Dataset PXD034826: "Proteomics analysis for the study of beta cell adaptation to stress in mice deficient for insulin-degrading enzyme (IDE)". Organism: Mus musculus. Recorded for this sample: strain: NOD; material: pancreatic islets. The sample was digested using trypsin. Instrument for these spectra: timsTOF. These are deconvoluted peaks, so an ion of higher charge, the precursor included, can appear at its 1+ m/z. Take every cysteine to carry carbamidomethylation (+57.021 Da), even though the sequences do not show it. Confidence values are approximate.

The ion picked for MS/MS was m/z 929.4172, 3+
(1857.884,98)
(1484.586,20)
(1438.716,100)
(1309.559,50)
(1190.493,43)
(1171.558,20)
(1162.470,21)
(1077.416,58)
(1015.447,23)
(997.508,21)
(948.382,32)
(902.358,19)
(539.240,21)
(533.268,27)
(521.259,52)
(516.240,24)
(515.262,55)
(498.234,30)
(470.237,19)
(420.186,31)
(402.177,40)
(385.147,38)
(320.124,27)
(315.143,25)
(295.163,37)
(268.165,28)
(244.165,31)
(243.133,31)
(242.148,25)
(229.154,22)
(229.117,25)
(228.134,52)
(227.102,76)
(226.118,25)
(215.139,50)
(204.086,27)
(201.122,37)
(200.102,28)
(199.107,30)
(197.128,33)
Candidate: NPEGGDFEGVCWPGLSSYLDFTNPK (low, 60%); something else (low, 40%)
Fragment ions: 244.165 = y2 | 1171.558 = y10 | 1438.716 = y13 | 1484.586 = b14-H2O